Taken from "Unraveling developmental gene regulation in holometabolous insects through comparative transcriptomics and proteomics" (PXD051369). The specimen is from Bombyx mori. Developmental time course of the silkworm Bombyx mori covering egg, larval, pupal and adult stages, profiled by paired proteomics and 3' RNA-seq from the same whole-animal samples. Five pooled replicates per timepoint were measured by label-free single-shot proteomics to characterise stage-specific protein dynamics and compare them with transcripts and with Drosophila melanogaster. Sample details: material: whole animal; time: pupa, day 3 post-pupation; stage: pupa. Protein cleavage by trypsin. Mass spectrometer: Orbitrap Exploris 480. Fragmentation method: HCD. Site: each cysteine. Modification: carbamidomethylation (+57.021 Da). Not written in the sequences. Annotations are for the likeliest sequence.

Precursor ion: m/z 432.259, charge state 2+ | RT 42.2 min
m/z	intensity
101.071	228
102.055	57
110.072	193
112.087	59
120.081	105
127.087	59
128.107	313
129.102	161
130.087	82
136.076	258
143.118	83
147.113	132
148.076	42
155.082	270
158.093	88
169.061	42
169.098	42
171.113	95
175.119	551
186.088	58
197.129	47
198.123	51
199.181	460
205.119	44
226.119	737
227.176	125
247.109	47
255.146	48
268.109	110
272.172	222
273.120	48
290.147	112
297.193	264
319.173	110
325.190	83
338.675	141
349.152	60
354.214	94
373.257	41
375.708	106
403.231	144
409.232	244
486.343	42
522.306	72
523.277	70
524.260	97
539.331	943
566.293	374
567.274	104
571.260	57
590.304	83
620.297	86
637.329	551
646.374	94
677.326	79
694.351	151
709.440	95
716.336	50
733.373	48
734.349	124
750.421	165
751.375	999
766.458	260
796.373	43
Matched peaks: y1 = 175.12, a2 = 199.18, y3 = 409.23, y2 = 272.17, H immonium = 110.07, y6 = 750.42, b2 = 227.18, y5++ = 319.17, y4 = 524.26, y1-NH3 = 158.09, R-NH3 immonium = 112.09, y2-NH3 = 255.15
Best hit: LLLDHPR 95%
Modifications: none
Matched intensity: 22%
Precursor neutral mass: 862.503 Da
Stretches of unproven order: none
Another precursor seems to contribute: IGQYLDR/2 at m/z 432.73, with b2 = 171.11, y2 = 290.15, y3 = 403.23, y4 = 566.29, y5 = 694.35, y6 = 751.38